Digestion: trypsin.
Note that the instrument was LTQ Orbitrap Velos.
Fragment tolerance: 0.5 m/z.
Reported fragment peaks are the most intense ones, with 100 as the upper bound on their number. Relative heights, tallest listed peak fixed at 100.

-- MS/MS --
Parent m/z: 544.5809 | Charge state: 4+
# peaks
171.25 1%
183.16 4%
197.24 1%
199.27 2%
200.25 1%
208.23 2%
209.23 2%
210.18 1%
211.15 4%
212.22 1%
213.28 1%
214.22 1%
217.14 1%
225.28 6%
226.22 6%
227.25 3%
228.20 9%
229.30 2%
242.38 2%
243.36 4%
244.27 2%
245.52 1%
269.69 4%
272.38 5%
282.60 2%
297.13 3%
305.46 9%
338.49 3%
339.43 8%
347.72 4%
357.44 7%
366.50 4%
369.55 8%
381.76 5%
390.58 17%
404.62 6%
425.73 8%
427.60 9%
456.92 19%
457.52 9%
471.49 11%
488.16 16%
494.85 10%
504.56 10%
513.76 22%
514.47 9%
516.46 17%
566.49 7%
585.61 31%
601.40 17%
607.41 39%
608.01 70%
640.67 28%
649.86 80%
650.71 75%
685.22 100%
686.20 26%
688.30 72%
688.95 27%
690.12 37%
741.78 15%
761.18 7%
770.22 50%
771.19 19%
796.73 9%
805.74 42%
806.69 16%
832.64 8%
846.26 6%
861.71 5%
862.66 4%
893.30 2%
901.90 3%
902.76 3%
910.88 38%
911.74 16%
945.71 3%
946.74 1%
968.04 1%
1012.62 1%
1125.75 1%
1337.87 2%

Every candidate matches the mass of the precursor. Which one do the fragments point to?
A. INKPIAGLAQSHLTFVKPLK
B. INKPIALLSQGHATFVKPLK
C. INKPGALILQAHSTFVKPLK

Candidate A: INKPIAGLAQSHLTFVKPLK. b and y ions that find a matching peak: 27 for A, 19 for B and 20 for C.

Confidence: high, 99%
Ion assignments:
357.44: y3
366.50: y6²⁺
832.64: y7
945.71: y8
585.61: y10²⁺
390.58: y10³⁺
649.86: y11²⁺
685.22: y12²⁺
456.92: y12³⁺
741.78: y13²⁺
770.22: y14²⁺
513.76: y14³⁺
805.74: y15²⁺
910.88: y17²⁺
688.30: y19³⁺
228.20: b2
347.72: b7²⁺
846.26: b16²⁺
640.67: y11-H2O²⁺
761.18: y14-H2O²⁺
211.15: b2-NH3
494.85: y13³⁺ or b10-H2O²⁺
796.73: b15²⁺ or y15-H2O²⁺
946.74: y8 M+1